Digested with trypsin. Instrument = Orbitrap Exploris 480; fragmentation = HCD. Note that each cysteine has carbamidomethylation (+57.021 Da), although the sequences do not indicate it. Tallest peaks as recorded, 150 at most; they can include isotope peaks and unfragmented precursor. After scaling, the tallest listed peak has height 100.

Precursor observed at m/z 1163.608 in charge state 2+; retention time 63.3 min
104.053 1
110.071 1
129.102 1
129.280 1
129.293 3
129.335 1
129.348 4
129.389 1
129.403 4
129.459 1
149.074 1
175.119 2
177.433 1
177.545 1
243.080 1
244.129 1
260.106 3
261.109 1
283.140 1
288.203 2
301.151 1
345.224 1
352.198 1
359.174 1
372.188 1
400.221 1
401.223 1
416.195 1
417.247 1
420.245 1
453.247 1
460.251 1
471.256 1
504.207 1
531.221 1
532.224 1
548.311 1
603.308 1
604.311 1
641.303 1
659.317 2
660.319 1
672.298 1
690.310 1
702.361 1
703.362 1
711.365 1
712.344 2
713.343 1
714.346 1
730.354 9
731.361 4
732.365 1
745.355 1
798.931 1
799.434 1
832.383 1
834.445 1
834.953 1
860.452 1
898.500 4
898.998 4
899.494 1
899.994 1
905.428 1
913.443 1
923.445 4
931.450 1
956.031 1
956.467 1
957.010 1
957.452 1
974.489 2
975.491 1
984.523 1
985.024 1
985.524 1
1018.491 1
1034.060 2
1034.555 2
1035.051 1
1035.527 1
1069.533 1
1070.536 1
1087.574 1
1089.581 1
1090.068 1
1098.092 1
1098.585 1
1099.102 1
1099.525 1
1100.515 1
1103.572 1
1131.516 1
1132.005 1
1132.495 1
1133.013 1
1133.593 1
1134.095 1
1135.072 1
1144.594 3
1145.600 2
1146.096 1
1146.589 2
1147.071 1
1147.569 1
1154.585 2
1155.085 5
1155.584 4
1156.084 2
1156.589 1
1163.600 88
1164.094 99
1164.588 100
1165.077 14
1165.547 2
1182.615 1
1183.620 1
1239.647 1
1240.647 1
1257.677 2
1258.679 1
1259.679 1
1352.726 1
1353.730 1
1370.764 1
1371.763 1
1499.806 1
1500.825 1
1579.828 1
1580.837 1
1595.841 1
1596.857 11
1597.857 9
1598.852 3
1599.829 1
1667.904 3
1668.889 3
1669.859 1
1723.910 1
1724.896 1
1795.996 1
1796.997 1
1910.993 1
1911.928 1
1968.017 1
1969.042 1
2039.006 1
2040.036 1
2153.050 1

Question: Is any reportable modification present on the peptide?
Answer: None to report.

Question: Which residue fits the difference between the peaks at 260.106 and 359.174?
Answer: That is a gap of 99.068, so it matches valine (V) (residue mass 99.068).

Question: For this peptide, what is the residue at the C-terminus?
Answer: Arginine, symbol R.

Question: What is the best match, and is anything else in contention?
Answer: MQVGDKAPEILGINEKGEEIR
Posterior probability: 99%
Other contenders: nothing close

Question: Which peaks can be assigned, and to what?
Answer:
104.053 Imm-M
175.119 y1
243.080 b2-NH3
244.129 internal DK
260.106 b2
261.109 b2 iso1
288.203 y2
301.151 internal GDK
359.174 b3
372.188 internal NEK
400.221 y3-NH3
401.223 y3-NH3 iso1
416.195 b4
417.247 y3
531.221 b5
532.224 b5 iso1
603.308 y5
604.311 y5 iso1
641.303 b6-H2O
659.317 b6
660.319 b6 iso1
702.361 a7
703.362 a7 iso1
712.344 b7-H2O
713.343 b7-H2O iso1
714.346 b7-H2O iso2
730.354 b7
731.361 b7 iso1
732.365 b7 iso2
798.931 y14^2
799.434 y14^2 iso1
834.445 y15^2
834.953 y15^2 iso1
860.452 y7
898.500 y16^2
898.998 y16^2 iso1
899.494 y16^2 iso2
899.994 y16^2 iso3
957.452 y8-NH3
974.489 y8
975.491 y8 iso1
984.523 y18^2
985.024 y18^2 iso1
985.524 y18^2 iso2
1034.060 y19^2
1034.555 y19^2 iso1
1035.051 y19^2 iso2
1069.533 b10
1070.536 b10 iso1
1087.574 y9
1089.581 y20-NH3^2
1098.092 y20^2
1098.585 y20^2 iso1
1144.594 y10
1145.600 y10 iso1
1155.085 precursor-NH3^2
1155.584 precursor-NH3^2 iso1
1156.084 precursor-NH3^2 iso2
1156.589 precursor-NH3^2 iso3
1163.600 precursor^2
1164.094 precursor^2 iso1
1164.588 precursor^2 iso2
1182.615 b11
1183.620 b11 iso1
1239.647 b12
1240.647 y11-NH3
1257.677 y11
1258.679 y11 iso1
1259.679 y11 iso2
1352.726 b13
1353.730 b13 iso1
1370.764 y12
1371.763 y12 iso1
1499.806 y13
1579.828 y14-NH3
1580.837 y14-NH3 iso1
1596.857 y14
1597.857 y14 iso1
1598.852 y14 iso2
1667.904 y15
1723.910 b16
1795.996 y16
1796.997 y16 iso1
1968.017 y18
2039.006 b19